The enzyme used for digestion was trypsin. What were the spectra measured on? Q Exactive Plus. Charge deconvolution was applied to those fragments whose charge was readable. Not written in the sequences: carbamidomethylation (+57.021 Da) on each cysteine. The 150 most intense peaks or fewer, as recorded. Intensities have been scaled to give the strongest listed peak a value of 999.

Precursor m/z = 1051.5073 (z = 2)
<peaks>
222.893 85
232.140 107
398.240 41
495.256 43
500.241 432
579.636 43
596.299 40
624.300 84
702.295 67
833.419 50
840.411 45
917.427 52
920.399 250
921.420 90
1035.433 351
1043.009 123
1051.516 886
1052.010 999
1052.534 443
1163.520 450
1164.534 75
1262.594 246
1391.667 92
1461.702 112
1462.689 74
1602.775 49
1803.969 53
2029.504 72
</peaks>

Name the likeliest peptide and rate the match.
VGLQNEAQVKDAFSDMHGR
Reliability: very high
Also possible: none

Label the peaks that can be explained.
232.140 (y(2)); 398.240 (b(4)); 495.256 (b(5)-NH3); 500.241 (y(4)); 624.300 (b(6)-NH3); 702.295 (y(6)); 840.411 (b(8)); 920.399 (y(8)); 1035.433 (y(9)); 1043.009 (prec-NH3++); 1163.520 (y(10)); 1262.594 (y(11)); 1461.702 (y(13)); 1602.775 (b(15))

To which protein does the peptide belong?
CoA-binding protein (NVIE_003120, A0A060HMT2), residues 80 to 98.